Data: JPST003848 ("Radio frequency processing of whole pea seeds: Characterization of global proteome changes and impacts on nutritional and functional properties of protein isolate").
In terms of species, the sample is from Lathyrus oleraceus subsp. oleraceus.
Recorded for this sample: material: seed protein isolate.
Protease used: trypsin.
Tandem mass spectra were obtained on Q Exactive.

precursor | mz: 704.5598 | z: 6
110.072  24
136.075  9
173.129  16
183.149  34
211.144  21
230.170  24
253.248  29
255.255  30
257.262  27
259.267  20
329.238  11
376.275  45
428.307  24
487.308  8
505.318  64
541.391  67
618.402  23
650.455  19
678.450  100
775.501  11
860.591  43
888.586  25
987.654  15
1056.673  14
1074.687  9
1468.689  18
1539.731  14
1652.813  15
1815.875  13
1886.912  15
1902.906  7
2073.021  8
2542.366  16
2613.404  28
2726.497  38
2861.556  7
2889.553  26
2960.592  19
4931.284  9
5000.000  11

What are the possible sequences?
(+229.16)-VVLHPIVSPPSEFDHEK(+229.16)GDALYAMELALSLEK(+229.16) (secure)

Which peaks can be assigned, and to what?
y1 = 376.275 | y2 = 505.318 | y3 = 618.402 | b1 = 329.238 | b2 = 428.307 | b3 = 541.391 | b4 = 678.450 | b5 = 775.501 | b6 = 888.586 | b7 = 987.654 | b8 = 1074.687 | b19 = 2542.366 | b20 = 2613.404 | b21 = 2726.497 | b22 = 2889.553 | b23 = 2960.592 | y2-H2O = 487.308 | b8-H2O = 1056.673 | a4 = 650.455 | a6 = 860.591 | a22 = 2861.556 | internal-PI-CO = 183.149 | internal-PI = 211.144 | imm. H = 110.072 | imm. Y = 136.075 | whole tag = 230.170

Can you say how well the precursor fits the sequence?
Since the calculated m/z is 704.5573, the error works out to +3.5 ppm.

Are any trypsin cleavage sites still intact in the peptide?
Yes, 1: after K17.

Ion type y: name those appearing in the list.
y1, y2 and y3.